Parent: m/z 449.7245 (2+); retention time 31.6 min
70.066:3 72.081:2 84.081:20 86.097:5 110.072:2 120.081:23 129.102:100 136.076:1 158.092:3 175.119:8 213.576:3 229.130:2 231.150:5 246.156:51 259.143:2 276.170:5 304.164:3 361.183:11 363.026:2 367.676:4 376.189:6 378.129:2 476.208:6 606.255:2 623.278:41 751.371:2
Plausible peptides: {"FKFDDAR": "firm, 99%"}
Modifications: none
Calculated monoisotopic mass: 897.4345 Da
Error: -0.0 ppm
Protein match: Maltase (DPMN_083432, A0A9D3Y8W0)
Location: 1114-1120
Organism: Dreissena polymorpha
Ion assignments:
* 175.119 = y1
* 246.156 = y2
* 361.183 = y3
* 476.208 = y4
* 623.278 = y5
* 751.371 = y6
* 376.189 = y6^2+
* 276.170 = b2
* 158.092 = y1-NH3
* 229.130 = y2-NH3
* 606.255 = y5-NH3
* 367.676 = y6-NH3^2+
* 259.143 = b2-NH3
* 378.129 = FDD internal
* 84.081 = immonium K-NH3
* 120.081 = immonium F

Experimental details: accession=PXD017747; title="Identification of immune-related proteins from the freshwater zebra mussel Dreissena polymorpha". The sample derives from Dreissena polymorpha. Proteins were digested with trypsin. Measured on Q Exactive HF.